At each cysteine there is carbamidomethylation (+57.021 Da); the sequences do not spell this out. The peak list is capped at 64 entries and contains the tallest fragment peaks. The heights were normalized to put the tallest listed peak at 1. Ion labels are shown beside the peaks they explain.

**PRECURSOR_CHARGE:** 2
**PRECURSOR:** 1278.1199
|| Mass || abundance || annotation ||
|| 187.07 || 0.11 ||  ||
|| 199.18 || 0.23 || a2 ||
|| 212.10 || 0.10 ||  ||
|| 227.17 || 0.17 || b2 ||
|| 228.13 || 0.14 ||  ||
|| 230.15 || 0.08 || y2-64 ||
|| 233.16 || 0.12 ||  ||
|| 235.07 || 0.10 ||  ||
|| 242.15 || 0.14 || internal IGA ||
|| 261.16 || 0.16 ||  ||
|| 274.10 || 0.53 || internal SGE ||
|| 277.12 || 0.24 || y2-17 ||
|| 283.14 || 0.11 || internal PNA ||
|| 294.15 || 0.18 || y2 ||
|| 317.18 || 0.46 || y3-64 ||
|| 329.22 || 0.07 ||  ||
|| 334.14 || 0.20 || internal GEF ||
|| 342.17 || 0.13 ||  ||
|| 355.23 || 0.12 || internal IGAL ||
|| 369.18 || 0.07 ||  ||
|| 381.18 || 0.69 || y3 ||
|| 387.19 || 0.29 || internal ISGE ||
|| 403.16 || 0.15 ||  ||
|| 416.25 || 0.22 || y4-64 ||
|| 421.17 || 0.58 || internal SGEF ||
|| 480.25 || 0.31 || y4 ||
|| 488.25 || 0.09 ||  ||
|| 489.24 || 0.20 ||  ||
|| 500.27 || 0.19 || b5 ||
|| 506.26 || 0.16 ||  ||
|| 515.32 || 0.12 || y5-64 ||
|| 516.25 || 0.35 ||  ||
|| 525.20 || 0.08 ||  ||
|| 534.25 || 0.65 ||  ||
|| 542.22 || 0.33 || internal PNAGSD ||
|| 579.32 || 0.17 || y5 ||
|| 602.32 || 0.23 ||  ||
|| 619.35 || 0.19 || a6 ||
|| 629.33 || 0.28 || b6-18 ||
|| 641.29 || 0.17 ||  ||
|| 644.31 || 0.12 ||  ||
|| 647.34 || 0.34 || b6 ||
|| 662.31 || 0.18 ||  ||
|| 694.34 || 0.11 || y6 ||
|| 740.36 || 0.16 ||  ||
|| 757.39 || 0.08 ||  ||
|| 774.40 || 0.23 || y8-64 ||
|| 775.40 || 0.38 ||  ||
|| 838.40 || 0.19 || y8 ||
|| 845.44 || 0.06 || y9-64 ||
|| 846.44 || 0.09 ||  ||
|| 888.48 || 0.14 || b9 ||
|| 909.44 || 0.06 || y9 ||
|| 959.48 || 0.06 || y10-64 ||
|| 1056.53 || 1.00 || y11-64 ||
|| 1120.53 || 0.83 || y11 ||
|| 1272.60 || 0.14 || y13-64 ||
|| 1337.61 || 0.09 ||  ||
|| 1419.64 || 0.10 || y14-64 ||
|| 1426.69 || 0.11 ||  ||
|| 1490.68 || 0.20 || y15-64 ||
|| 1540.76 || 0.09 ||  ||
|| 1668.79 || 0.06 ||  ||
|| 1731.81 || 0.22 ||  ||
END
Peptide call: LISGEFIGALAM(ox)SEPNAGSDVVSM(ox)K
Probability correct: 99%
Calculated mass: 2554.2295 Da | Precursor mass error: -1.7 ppm | Explained intensity: 67% | Bonds covered: 12 of 24 | Protein: Isovaleryl-CoA dehydrogenase, mitochondrial (Ivd, Q9JHI5) | Measured neutral mass: 2554.225 Da

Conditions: The biological material was derived from Mus musculus. Conditions of this sample: material: heart mitochondria; extract: digitonin, BN-PAGE gel slices. Peptides were produced with trypsin as the protease. For these measurements the instrument was Q Exactive. Fragment m/z values are singly charged equivalents where a charge could be assigned, and as recorded otherwise.